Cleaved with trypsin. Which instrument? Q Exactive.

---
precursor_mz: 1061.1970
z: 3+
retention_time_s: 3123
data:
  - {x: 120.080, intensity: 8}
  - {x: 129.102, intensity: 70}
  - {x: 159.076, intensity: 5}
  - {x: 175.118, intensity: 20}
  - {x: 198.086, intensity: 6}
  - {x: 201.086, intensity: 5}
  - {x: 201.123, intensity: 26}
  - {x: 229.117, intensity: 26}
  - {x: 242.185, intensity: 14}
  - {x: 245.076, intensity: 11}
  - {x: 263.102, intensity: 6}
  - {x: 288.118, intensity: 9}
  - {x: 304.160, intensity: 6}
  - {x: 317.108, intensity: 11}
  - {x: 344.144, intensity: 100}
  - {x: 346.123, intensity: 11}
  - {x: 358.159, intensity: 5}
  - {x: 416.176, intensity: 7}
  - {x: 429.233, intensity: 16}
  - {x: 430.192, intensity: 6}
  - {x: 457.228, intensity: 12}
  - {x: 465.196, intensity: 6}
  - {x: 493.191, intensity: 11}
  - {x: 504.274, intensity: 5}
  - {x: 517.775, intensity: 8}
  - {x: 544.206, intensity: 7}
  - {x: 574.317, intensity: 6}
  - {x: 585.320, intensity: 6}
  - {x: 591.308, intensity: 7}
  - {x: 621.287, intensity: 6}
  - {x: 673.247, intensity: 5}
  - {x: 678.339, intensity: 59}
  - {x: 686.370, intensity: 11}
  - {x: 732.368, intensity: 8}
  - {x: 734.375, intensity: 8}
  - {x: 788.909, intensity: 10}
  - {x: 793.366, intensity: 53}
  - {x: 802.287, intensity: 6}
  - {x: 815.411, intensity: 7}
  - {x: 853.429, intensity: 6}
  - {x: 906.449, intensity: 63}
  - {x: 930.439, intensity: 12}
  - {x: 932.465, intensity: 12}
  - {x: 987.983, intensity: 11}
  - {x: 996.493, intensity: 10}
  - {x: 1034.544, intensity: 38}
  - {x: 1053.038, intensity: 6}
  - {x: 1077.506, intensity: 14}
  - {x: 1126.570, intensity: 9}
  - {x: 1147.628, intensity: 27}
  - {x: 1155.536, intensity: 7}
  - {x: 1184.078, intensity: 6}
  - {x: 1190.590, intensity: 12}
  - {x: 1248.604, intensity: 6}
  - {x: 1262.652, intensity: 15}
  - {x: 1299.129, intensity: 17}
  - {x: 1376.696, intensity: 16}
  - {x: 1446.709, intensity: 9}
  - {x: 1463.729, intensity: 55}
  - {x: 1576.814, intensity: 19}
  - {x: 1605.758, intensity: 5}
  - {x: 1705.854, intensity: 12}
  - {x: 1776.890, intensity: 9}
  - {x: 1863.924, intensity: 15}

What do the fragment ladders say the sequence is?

Precursor neutral mass is 3180.569 Da (m/z 1061.1970, charge state 3+).

y series, reading in from the C-terminus, initial value water plus a proton (19.018):
y1 175.118: +156.100 = R
y2 304.160: +129.042 = E
y4 504.274: +200.114 = a mass that would fit L/I + S, or T + V
y5 591.308: +87.034 = S
y6 678.339: +87.031 = S
y7 793.366: +115.027 = D
y8 906.449: +113.083 = L/I
y9 1034.544: +128.095 = K
y10 1147.628: +113.084 = L/I
y11 1262.652: +115.024 = D
y12 1376.696: +114.044 = N
y13 1463.729: +87.033 = S
y14 1576.814: +113.085 = L/I
y15 1705.854: +129.040 = E
y16 1776.890: +71.036 = A
y17 1863.924: +87.034 = S
Beyond the last y ion, up to the whole peptide (MH+): 1317.65 = a gap that this step does not resolve

Start at 1.007 (a proton) and follow the b series from the N-terminus:
b2 229.117: +228.110 = a mass that would fit D + L/I, or E + V, or M + P
b3 344.144: +115.027 = D
b4 457.228: +113.084 = L/I
b5 585.320: +128.092 = K
b6 686.370: +101.050 = T
b7 815.411: +129.041 = E
b8 930.439: +115.028 = D
b9 1077.506: +147.067 = F
b10 1190.590: +113.084 = L/I
b 1605.758: +415.168 = a gap that this step does not resolve

From b 1190.590, y 1863.924 and the neutral mass: 128.07 = Q

So far the sequence reads (228.110 Da)DLKTEDFLQSAELSNDLKLDSS(200.114 Da)ER, with masses in place of the unread parts. Mass does not tell L from I, so L stands for either.

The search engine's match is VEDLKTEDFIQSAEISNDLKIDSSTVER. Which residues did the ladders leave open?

228.110 Da is VE, whose residues add up to 228.111.
200.114 Da is TV, whose residues add up to 200.116.
The peptide's calculated mass is 3180.567 Da.

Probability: 0.99
Peaks accounted for:
175.118: y1+
304.160: y2+
504.274: y4+
591.308: y5+
678.339: y6+
793.366: y7+
906.449: y8+
1034.544: y9+
517.775: y9++
1147.628: y10+
574.317: y10++
1262.652: y11+
1376.696: y12+
1463.729: y13+
732.368: y13++
1576.814: y14+
788.909: y14++
1705.854: y15+
853.429: y15++
1776.890: y16+
1863.924: y17+
932.465: y17++
996.493: y18++
1053.038: y19++
1126.570: y20++
1184.078: y21++
1248.604: y22++
1299.129: y23++
229.117: b2+
344.144: b3+
457.228: b4+
585.320: b5+
686.370: b6+
815.411: b7+
930.439: b8+
1077.506: b9+
1190.590: b10+
1605.758: b14+
1446.709: y13-NH3+
987.983: y18-NH3++
201.123: a2+
429.233: a4+
159.076: int. SA
201.086: int. AE
242.185: int. LK
245.076: int. ED
263.102: int. DF
288.118: int. SAE
317.108: int. SND
346.123: int. TED
358.159: int. EDL
416.176: int. QSAE
430.192: int. ISND
493.191: int. TEDF
120.080: Imm-F